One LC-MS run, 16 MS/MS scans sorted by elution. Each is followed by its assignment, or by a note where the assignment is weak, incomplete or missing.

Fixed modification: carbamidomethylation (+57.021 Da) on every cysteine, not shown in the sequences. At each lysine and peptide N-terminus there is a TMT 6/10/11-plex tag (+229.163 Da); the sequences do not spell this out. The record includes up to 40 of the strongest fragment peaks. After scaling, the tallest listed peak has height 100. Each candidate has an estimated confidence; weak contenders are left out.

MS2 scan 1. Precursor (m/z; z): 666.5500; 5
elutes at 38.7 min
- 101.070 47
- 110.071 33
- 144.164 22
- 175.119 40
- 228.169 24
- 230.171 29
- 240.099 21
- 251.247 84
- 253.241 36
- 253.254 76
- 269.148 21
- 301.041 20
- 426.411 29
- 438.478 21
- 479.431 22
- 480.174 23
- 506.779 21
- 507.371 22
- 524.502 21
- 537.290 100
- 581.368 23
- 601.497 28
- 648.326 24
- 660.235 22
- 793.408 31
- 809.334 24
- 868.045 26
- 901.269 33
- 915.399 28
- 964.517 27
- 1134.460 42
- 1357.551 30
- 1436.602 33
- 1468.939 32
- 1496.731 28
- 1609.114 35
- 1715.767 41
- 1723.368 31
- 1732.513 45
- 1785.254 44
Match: no reliable match

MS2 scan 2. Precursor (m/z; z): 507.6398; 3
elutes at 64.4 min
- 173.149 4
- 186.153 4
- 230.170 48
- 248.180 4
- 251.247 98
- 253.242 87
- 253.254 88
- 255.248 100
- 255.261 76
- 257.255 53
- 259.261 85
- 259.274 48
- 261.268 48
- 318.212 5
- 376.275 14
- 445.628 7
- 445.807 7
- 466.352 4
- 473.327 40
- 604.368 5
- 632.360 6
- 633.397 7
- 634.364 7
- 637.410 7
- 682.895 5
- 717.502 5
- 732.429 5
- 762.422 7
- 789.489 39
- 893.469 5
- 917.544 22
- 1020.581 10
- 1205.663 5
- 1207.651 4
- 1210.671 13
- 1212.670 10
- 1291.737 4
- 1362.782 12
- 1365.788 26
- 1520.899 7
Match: SKDQMPK (0.75); another sequence or form (0.25)
Identified fragments:
- 173.149 4 "n/a"
- 186.153 4 "n/a"
- 230.170 48 "tag ion"
- 248.180 4 "n/a"
- 251.247 98 "n/a"
- 253.242 87 "n/a"
- 253.254 88 "n/a"
- 255.248 100 "n/a"
- 255.261 76 "n/a"
- 257.255 53 "n/a"
- 259.261 85 "n/a"
- 259.274 48 "n/a"
- 261.268 48 "n/a"
- 318.212 5 "n/a"
- 376.275 14 "y1"
- 445.628 7 "n/a"
- 445.807 7 "n/a"
- 466.352 4 "n/a"
- 473.327 40 "y2"
- 604.368 5 "y3"
- 632.360 6 "n/a"
- 633.397 7 "n/a"
- 634.364 7 "n/a"
- 637.410 7 "n/a"
- 682.895 5 "n/a"
- 717.502 5 "n/a"
- 732.429 5 "y4"
- 762.422 7 "n/a"
- 789.489 39 "b3"
- 893.469 5 "n/a"
- 917.544 22 "b4"
- 1020.581 10 "n/a"
- 1205.663 5 "n/a"
- 1207.651 4 "n/a"
- 1210.671 13 "n/a"
- 1212.670 10 "n/a"
- 1291.737 4 "n/a"
- 1362.782 12 "n/a"
- 1365.788 26 "n/a"
- 1520.899 7 "precursor"

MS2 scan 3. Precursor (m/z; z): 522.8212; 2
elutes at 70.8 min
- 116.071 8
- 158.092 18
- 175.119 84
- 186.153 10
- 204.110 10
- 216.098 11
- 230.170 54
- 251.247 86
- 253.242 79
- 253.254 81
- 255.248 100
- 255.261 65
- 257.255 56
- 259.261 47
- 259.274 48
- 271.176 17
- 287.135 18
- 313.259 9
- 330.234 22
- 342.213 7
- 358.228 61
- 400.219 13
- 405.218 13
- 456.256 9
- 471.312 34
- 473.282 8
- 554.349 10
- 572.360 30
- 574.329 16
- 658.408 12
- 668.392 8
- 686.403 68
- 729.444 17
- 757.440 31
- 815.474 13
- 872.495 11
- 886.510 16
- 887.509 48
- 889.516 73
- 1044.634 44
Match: QITNAIR (0.95)
Share of listed intensity explained: 43%
Bond coverage: 6 of 6
Identified fragments:
- 116.071 8 "n/a"
- 158.092 18 "y1-17"
- 175.119 84 "y1"
- 186.153 10 "n/a"
- 204.110 10 "n/a"
- 216.098 11 "n/a"
- 230.170 54 "tag ion"
- 251.247 86 "n/a"
- 253.242 79 "n/a"
- 253.254 81 "n/a"
- 255.248 100 "n/a"
- 255.261 65 "n/a"
- 257.255 56 "n/a"
- 259.261 47 "n/a"
- 259.274 48 "n/a"
- 271.176 17 "y2-17"
- 287.135 18 "internal TNA"
- 313.259 9 "n/a"
- 330.234 22 "a1"
- 342.213 7 "y3-17"
- 358.228 61 "b1"
- 400.219 13 "internal ITNA"
- 405.218 13 "n/a"
- 456.256 9 "y4-17"
- 471.312 34 "b2"
- 473.282 8 "y4"
- 554.349 10 "b3-18"
- 572.360 30 "b3"
- 574.329 16 "y5"
- 658.408 12 "a4"
- 668.392 8 "b4-18"
- 686.403 68 "b4"
- 729.444 17 "a5"
- 757.440 31 "b5"
- 815.474 13 "n/a"
- 872.495 11 "n/a"
- 886.510 16 "n/a"
- 887.509 48 "n/a"
- 889.516 73 "n/a"
- 1044.634 44 "precursor"

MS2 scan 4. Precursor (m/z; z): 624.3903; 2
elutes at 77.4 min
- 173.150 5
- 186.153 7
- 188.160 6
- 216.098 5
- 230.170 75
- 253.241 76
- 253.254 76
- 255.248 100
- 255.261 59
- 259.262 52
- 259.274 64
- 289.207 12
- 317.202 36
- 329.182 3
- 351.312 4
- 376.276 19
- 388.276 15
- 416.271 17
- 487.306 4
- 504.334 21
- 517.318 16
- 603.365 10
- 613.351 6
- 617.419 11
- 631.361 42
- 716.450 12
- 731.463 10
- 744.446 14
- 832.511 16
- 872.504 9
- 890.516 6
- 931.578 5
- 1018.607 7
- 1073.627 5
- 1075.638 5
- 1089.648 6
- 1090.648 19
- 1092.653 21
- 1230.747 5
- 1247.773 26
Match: SVTNIQK (0.90)
Share of listed intensity explained: 42%
Bond coverage: 6 of 6
Identified fragments:
- 173.150 5 "n/a"
- 186.153 7 "n/a"
- 188.160 6 "n/a"
- 216.098 5 "n/a"
- 230.170 75 "tag ion"
- 253.241 76 "n/a"
- 253.254 76 "n/a"
- 255.248 100 "n/a"
- 255.261 59 "n/a"
- 259.262 52 "n/a"
- 259.274 64 "n/a"
- 289.207 12 "a1"
- 317.202 36 "b1"
- 329.182 3 "internal TNI"
- 351.312 4 "n/a"
- 376.276 19 "y1"
- 388.276 15 "a2"
- 416.271 17 "b2"
- 487.306 4 "y2-17"
- 504.334 21 "y2"
- 517.318 16 "b3"
- 603.365 10 "a4"
- 613.351 6 "b4-18"
- 617.419 11 "y3"
- 631.361 42 "b4"
- 716.450 12 "a5"
- 731.463 10 "y4"
- 744.446 14 "b5"
- 832.511 16 "y5"
- 872.504 9 "b6"
- 890.516 6 "n/a"
- 931.578 5 "y6"
- 1018.607 7 "n/a"
- 1073.627 5 "n/a"
- 1075.638 5 "n/a"
- 1089.648 6 "n/a"
- 1090.648 19 "n/a"
- 1092.653 21 "n/a"
- 1230.747 5 "n/a"
- 1247.773 26 "precursor"

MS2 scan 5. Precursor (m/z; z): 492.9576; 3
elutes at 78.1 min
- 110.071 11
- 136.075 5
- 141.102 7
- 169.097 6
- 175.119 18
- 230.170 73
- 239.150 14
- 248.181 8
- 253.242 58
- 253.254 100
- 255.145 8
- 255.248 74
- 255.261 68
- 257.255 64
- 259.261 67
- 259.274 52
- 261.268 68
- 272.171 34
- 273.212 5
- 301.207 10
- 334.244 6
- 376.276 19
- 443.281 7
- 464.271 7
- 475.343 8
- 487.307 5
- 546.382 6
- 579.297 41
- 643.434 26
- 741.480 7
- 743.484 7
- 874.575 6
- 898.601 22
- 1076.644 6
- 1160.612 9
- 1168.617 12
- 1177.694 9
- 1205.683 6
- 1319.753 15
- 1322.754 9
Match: VNFEKEPR (0.70); another sequence or form (0.30)
Identified fragments:
- 110.071 11 "n/a"
- 136.075 5 "n/a"
- 141.102 7 "n/a"
- 169.097 6 "n/a"
- 175.119 18 "y1"
- 230.170 73 "tag ion"
- 239.150 14 "n/a"
- 248.181 8 "n/a"
- 253.242 58 "n/a"
- 253.254 100 "n/a"
- 255.145 8 "y2-17"
- 255.248 74 "n/a"
- 255.261 68 "n/a"
- 257.255 64 "n/a"
- 259.261 67 "n/a"
- 259.274 52 "n/a"
- 261.268 68 "n/a"
- 272.171 34 "y2"
- 273.212 5 "n/a"
- 301.207 10 "n/a"
- 334.244 6 "n/a"
- 376.276 19 "n/a"
- 443.281 7 "b2"
- 464.271 7 "n/a"
- 475.343 8 "n/a"
- 487.307 5 "n/a"
- 546.382 6 "n/a"
- 579.297 41 "n/a"
- 643.434 26 "n/a"
- 741.480 7 "n/a"
- 743.484 7 "n/a"
- 874.575 6 "n/a"
- 898.601 22 "n/a"
- 1076.644 6 "b5"
- 1160.612 9 "n/a"
- 1168.617 12 "n/a"
- 1177.694 9 "a6"
- 1205.683 6 "b6"
- 1319.753 15 "n/a"
- 1322.754 9 "n/a"
Another precursor seems to contribute: AYDVRPAVK (3+), giving 376.28 (y1) | 464.27 (b2) | 475.34 (y2) | 546.38 (y3) | 579.30 (b3) | 643.43 (y4) | 898.60 (y6)

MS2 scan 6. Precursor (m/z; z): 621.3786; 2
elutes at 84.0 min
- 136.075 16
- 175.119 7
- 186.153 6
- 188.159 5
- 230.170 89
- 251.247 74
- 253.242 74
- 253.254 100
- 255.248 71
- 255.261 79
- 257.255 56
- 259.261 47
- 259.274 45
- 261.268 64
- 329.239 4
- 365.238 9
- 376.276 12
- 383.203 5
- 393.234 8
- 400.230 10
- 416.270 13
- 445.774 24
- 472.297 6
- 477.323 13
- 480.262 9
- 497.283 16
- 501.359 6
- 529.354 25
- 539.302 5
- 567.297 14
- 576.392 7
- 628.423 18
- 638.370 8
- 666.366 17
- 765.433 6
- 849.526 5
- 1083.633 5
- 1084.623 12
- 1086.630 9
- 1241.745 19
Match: YSSVVTK (0.85); another sequence or form (0.15)
Share of listed intensity explained: 23%
Bond coverage: 6 of 6
Identified fragments:
- 136.075 16 "imm. Y"
- 175.119 7 "n/a"
- 186.153 6 "n/a"
- 188.159 5 "n/a"
- 230.170 89 "tag ion"
- 251.247 74 "n/a"
- 253.242 74 "n/a"
- 253.254 100 "n/a"
- 255.248 71 "n/a"
- 255.261 79 "n/a"
- 257.255 56 "n/a"
- 259.261 47 "n/a"
- 259.274 45 "n/a"
- 261.268 64 "n/a"
- 329.239 4 "n/a"
- 365.238 9 "a1"
- 376.276 12 "y1"
- 383.203 5 "n/a"
- 393.234 8 "b1"
- 400.230 10 "n/a"
- 416.270 13 "n/a"
- 445.774 24 "n/a"
- 472.297 6 "n/a"
- 477.323 13 "y2"
- 480.262 9 "b2"
- 497.283 16 "n/a"
- 501.359 6 "n/a"
- 529.354 25 "n/a"
- 539.302 5 "a3"
- 567.297 14 "b3"
- 576.392 7 "y3"
- 628.423 18 "n/a"
- 638.370 8 "a4"
- 666.366 17 "b4"
- 765.433 6 "b5"
- 849.526 5 "y6"
- 1083.633 5 "n/a"
- 1084.623 12 "n/a"
- 1086.630 9 "n/a"
- 1241.745 19 "precursor"

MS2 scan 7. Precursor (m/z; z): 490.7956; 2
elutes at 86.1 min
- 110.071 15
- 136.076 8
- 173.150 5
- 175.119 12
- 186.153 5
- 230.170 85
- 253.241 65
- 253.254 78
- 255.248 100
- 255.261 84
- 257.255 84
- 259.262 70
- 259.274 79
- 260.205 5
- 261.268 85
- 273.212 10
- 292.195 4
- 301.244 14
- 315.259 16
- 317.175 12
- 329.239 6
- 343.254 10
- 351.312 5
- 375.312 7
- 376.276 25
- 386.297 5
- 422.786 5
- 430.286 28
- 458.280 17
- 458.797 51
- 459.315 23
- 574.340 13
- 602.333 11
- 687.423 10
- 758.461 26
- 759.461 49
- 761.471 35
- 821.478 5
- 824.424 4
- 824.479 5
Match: unidentified

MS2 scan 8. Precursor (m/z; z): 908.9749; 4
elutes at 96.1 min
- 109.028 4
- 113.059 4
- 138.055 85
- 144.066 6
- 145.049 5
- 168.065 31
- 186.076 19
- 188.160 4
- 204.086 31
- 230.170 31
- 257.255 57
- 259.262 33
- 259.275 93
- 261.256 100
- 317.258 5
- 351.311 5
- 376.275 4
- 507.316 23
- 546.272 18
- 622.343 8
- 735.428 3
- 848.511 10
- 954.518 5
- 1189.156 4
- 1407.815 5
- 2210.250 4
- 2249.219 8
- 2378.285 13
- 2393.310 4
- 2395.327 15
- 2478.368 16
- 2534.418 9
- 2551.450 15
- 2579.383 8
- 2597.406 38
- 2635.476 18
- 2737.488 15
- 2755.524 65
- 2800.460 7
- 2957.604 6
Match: unknown

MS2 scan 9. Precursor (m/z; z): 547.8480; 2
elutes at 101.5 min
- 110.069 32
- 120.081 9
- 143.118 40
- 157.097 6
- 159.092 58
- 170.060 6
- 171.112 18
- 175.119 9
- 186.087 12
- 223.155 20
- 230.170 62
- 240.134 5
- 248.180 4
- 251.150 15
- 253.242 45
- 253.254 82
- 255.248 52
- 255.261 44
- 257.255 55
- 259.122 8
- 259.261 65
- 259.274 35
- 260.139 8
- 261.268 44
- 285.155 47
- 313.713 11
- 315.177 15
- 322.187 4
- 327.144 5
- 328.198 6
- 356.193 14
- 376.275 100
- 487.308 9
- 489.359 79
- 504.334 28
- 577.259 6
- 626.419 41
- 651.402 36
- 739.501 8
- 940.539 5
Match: no peptide assigned

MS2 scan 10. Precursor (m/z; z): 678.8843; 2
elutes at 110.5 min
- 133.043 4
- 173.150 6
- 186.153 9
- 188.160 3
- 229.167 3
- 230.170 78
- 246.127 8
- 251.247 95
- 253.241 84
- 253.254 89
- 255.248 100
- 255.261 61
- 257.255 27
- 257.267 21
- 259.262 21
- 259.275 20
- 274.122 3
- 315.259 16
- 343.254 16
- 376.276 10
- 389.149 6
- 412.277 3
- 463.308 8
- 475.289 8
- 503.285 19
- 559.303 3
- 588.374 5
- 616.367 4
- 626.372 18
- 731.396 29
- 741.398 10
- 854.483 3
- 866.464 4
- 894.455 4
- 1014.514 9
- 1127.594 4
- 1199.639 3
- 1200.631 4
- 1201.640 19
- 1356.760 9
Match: LCIDYSK (0.95)
Share of listed intensity explained: 30%
Bond coverage: 6 of 6
Identified fragments:
- 133.043 4 "imm. C(cam)"
- 173.150 6 "n/a"
- 186.153 9 "n/a"
- 188.160 3 "n/a"
- 229.167 3 "n/a"
- 230.170 78 "tag ion"
- 246.127 8 "n/a"
- 251.247 95 "n/a"
- 253.241 84 "n/a"
- 253.254 89 "n/a"
- 255.248 100 "n/a"
- 255.261 61 "n/a"
- 257.255 27 "n/a"
- 257.267 21 "n/a"
- 259.262 21 "n/a"
- 259.275 20 "n/a"
- 274.122 3 "n/a"
- 315.259 16 "a1"
- 343.254 16 "b1"
- 376.276 10 "y1"
- 389.149 6 "n/a"
- 412.277 3 "n/a"
- 463.308 8 "y2"
- 475.289 8 "a2"
- 503.285 19 "b2"
- 559.303 3 "n/a"
- 588.374 5 "a3"
- 616.367 4 "b3"
- 626.372 18 "y3"
- 731.396 29 "b4"
- 741.398 10 "y4"
- 854.483 3 "y5"
- 866.464 4 "a5"
- 894.455 4 "b5"
- 1014.514 9 "y6"
- 1127.594 4 "n/a"
- 1199.639 3 "n/a"
- 1200.631 4 "n/a"
- 1201.640 19 "n/a"
- 1356.760 9 "precursor"

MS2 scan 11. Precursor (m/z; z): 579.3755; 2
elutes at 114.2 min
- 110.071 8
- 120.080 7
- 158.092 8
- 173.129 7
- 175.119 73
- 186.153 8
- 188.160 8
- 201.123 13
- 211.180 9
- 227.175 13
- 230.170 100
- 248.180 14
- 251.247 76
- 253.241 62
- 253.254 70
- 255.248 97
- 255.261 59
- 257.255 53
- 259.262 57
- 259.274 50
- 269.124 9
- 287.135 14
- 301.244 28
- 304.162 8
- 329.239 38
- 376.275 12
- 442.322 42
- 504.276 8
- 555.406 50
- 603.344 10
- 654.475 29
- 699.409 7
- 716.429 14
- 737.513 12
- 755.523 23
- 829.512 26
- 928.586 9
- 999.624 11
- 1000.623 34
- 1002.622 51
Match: VILVTVER (0.99)
Share of listed intensity explained: 40%
Bond coverage: 7 of 7
Identified fragments:
- 110.071 8 "n/a"
- 120.080 7 "n/a"
- 158.092 8 "y1-17"
- 173.129 7 "n/a"
- 175.119 73 "y1"
- 186.153 8 "n/a"
- 188.160 8 "n/a"
- 201.123 13 "n/a"
- 211.180 9 "n/a"
- 227.175 13 "n/a"
- 230.170 100 "tag ion"
- 248.180 14 "n/a"
- 251.247 76 "n/a"
- 253.241 62 "n/a"
- 253.254 70 "n/a"
- 255.248 97 "n/a"
- 255.261 59 "n/a"
- 257.255 53 "n/a"
- 259.262 57 "n/a"
- 259.274 50 "n/a"
- 269.124 9 "n/a"
- 287.135 14 "y2-17"
- 301.244 28 "a1"
- 304.162 8 "y2"
- 329.239 38 "b1"
- 376.275 12 "n/a"
- 442.322 42 "b2"
- 504.276 8 "y4"
- 555.406 50 "b3"
- 603.344 10 "y5"
- 654.475 29 "b4"
- 699.409 7 "y6-17"
- 716.429 14 "y6"
- 737.513 12 "b5-18"
- 755.523 23 "b5"
- 829.512 26 "y7"
- 928.586 9 "n/a"
- 999.624 11 "n/a"
- 1000.623 34 "n/a"
- 1002.622 51 "n/a"

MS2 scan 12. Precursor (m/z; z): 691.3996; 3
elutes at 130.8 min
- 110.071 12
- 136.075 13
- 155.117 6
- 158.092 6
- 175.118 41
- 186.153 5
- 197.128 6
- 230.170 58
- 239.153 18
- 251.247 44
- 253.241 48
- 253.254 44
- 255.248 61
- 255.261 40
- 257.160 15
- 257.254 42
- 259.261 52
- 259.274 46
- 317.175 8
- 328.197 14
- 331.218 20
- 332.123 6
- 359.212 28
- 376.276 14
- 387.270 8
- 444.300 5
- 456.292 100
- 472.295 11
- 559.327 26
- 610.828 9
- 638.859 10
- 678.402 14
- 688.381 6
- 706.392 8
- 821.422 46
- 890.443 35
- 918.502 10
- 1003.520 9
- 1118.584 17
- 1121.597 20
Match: unidentified

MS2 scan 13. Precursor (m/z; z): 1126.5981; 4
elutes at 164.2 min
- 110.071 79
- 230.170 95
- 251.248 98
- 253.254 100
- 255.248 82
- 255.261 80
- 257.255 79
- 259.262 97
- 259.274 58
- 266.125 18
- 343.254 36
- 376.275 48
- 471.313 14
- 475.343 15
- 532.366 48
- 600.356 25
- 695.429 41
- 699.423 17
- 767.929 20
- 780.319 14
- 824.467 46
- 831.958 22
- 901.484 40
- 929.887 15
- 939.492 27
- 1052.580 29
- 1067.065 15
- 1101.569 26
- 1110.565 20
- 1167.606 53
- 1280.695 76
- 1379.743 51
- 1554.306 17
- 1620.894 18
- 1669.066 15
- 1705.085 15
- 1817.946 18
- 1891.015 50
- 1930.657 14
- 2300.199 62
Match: no confident match
Some peaks fit a peptide that may have been co-isolated: IQEVSDKFEQIDNQSVVNSHQQLVIDIDEYGVK (4+), giving 376.28 (y1) | 471.31 (b2) | 475.34 (y2) | 532.37 (y3) | 600.36 (b3) | 695.43 (y4) | 699.42 (b4) | 824.47 (y5) | 901.48 (b6) | 939.49 (y6) | 1052.58 (y7) | 1167.61 (y8) | 1280.70 (y9) | 1891.02 (b12)

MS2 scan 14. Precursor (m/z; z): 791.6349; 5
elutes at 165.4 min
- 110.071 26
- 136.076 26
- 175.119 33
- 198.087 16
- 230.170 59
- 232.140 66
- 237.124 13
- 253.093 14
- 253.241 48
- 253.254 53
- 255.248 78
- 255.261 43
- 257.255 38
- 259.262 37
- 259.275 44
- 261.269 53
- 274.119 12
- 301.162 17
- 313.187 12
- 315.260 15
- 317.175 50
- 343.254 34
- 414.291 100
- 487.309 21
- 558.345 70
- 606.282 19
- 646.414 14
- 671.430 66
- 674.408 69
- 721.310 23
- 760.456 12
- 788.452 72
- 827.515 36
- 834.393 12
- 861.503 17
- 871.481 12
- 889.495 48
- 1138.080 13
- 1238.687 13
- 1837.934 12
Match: VSAAIVGALPSHDPDEINKDIDSVKEYIDR (0.60); another sequence or form (0.40)
Identified fragments:
- 110.071 26 "imm. H"
- 136.076 26 "imm. Y"
- 175.119 33 "y1"
- 198.087 16 "n/a"
- 230.170 59 "tag ion"
- 232.140 66 "n/a"
- 237.124 13 "n/a"
- 253.093 14 "n/a"
- 253.241 48 "n/a"
- 253.254 53 "n/a"
- 255.248 78 "n/a"
- 255.261 43 "n/a"
- 257.255 38 "n/a"
- 259.262 37 "n/a"
- 259.275 44 "n/a"
- 261.269 53 "n/a"
- 274.119 12 "n/a"
- 301.162 17 "n/a"
- 313.187 12 "n/a"
- 315.260 15 "n/a"
- 317.175 50 "n/a"
- 343.254 34 "n/a"
- 414.291 100 "n/a"
- 487.309 21 "b3"
- 558.345 70 "b4"
- 606.282 19 "n/a"
- 646.414 14 "n/a"
- 671.430 66 "b5"
- 674.408 69 "n/a"
- 721.310 23 "n/a"
- 760.456 12 "n/a"
- 788.452 72 "n/a"
- 827.515 36 "b7"
- 834.393 12 "n/a"
- 861.503 17 "n/a"
- 871.481 12 "n/a"
- 889.495 48 "n/a"
- 1138.080 13 "n/a"
- 1238.687 13 "y8"
- 1837.934 12 "n/a"

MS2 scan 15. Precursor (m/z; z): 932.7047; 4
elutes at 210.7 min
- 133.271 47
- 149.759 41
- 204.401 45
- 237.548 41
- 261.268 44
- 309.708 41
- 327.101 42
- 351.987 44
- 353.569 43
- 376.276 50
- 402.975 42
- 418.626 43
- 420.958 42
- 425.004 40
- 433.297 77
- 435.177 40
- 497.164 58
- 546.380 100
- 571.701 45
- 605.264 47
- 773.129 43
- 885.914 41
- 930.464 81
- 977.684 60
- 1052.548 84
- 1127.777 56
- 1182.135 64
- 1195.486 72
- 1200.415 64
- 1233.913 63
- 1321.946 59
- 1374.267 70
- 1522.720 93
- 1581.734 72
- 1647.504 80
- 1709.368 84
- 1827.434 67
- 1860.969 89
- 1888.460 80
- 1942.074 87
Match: none found

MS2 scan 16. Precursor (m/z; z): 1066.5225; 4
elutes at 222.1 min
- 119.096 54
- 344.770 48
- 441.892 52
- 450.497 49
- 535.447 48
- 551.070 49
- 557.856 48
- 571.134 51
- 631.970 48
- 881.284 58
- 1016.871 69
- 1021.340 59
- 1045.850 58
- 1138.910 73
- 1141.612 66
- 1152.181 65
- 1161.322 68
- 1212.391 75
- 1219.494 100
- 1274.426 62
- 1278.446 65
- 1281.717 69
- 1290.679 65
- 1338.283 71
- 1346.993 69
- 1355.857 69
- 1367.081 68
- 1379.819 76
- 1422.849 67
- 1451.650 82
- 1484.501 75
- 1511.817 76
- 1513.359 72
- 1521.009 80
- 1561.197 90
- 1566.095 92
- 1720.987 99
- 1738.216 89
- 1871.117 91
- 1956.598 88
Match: no reliable match

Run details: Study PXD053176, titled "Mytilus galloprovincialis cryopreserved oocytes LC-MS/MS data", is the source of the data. The sample was sourced from Mytilus galloprovincialis. Recorded for this sample: material: oocytes; multiplexed conditions: seawater control, DMSO 1.5 M, ethylene glycol 1.5 M, each cryoprotectant with flash freezing or monitored slow freezing; fraction: 5. Proteolysis was carried out with trypsin. Instrument for these spectra: LTQ Orbitrap Elite.